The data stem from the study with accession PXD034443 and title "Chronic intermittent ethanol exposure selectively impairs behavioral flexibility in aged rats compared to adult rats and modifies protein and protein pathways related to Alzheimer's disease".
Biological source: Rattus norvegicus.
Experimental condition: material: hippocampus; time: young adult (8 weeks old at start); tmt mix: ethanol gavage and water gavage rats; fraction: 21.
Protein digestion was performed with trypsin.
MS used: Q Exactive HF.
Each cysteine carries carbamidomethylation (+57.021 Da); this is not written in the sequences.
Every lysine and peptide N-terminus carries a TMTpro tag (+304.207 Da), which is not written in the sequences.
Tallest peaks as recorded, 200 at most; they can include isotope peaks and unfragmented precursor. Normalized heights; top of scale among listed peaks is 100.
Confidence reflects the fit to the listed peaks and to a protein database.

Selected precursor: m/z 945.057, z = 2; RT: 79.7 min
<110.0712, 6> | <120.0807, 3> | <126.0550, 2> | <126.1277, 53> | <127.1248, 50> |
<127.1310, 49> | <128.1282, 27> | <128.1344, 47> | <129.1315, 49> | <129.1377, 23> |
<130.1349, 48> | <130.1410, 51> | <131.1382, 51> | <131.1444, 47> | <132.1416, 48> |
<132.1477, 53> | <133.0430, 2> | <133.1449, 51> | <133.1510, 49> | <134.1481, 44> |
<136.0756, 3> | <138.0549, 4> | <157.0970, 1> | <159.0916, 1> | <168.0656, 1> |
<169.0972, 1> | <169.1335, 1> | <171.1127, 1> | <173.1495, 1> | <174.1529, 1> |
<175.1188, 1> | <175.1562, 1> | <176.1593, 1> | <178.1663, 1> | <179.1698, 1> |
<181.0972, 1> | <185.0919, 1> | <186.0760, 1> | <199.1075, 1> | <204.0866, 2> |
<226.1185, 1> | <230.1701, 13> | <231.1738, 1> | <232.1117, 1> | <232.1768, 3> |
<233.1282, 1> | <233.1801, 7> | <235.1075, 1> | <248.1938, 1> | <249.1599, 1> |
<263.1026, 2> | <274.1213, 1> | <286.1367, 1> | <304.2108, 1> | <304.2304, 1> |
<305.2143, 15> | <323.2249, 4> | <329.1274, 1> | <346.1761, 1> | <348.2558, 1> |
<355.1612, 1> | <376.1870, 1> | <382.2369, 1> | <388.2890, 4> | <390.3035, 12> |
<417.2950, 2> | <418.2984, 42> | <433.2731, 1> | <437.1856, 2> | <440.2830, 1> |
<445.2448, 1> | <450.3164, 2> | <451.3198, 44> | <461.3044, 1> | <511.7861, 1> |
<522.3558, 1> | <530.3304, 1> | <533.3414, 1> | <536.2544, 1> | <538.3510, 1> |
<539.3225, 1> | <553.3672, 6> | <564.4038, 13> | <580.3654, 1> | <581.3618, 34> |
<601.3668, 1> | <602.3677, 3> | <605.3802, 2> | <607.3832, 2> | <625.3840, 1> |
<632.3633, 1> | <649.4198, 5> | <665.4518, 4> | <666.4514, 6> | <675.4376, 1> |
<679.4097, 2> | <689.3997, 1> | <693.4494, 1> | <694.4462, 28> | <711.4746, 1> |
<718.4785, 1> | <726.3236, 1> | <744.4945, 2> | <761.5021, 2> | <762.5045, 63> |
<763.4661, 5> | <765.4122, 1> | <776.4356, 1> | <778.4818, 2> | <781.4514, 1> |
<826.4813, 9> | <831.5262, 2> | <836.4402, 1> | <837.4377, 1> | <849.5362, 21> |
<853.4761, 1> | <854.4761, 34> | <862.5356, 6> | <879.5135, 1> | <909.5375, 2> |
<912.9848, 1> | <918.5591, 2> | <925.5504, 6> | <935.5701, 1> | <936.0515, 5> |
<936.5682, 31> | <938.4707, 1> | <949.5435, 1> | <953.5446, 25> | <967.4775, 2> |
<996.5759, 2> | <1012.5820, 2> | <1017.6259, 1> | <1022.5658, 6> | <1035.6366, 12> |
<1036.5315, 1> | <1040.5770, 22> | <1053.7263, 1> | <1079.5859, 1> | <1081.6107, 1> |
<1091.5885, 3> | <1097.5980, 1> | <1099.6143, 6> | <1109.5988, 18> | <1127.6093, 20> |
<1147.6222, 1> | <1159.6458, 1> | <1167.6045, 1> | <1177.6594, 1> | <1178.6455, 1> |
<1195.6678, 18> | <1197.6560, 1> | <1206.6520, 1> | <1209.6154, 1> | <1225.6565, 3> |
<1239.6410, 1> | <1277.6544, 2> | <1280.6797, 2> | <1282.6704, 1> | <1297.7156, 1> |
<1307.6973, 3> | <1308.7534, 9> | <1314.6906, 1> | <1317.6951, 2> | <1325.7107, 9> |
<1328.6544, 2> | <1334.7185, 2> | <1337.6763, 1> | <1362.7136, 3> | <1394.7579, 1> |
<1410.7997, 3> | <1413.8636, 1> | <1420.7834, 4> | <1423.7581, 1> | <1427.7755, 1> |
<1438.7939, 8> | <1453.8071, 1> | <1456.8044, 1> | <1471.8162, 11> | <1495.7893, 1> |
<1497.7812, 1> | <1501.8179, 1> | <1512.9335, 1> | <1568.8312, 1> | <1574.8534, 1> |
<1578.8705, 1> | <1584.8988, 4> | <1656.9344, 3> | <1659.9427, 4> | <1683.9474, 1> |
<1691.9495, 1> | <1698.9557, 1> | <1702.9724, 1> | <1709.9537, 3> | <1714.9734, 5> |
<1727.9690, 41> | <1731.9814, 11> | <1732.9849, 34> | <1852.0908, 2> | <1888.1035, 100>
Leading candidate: LYLCVSSPTIK - near certain, 99%
Modifications: only the fixed ones
Theoretical neutral mass: 1888.0989 Da
Matched intensity: 77%
Bonds covered: 10 of 10
Order not shown by the fragments: none
Ion assignments:
126.13 tag reporter
127.12 tag reporter
127.13 tag reporter
128.13 tag reporter
128.13 tag reporter
129.13 tag reporter
129.14 tag reporter
130.13 tag reporter
130.14 tag reporter
131.14 tag reporter
131.14 tag reporter
132.14 tag reporter
132.15 tag reporter
133.04 immonium C(cam)
133.14 tag reporter
133.15 tag reporter
134.15 tag reporter
136.08 immonium Y
157.10 int(SP-CO)
171.11 int(PT-CO)
181.10 int(PT-H2O)
185.09 int(SP)
199.11 int(PT)
274.12 int(LC)
305.21 tag ion
390.30 a1
418.30 b1
437.19 int(YLC)
451.32 y1
536.25 int(YLCV)
553.37 a2
564.40 y2
581.36 b2
665.45 y3
666.45 a3
694.45 b3
744.49 y4-H2O
762.50 y4
826.48 a4
831.53 y5-H2O
849.54 y5
854.48 b4
918.56 y6-H2O
925.55 a5
936.05 precursor-H2O²⁺
936.57 y6
953.54 b5
1012.58 a6
1017.63 y7-H2O
1022.57 b6-H2O
1035.64 y7
1040.58 b6
1099.61 a7
1109.60 b7-H2O
1127.61 b7
1177.66 y8-H2O
1178.65 y8-NH3
1195.67 y8
1206.65 b8-H2O
1297.72 a9
1307.70 b9-H2O
1308.75 y9
1325.71 b9
1410.80 a10
1420.78 b10-H2O
1438.79 b10
1453.81 y10-H2O
1471.82 y10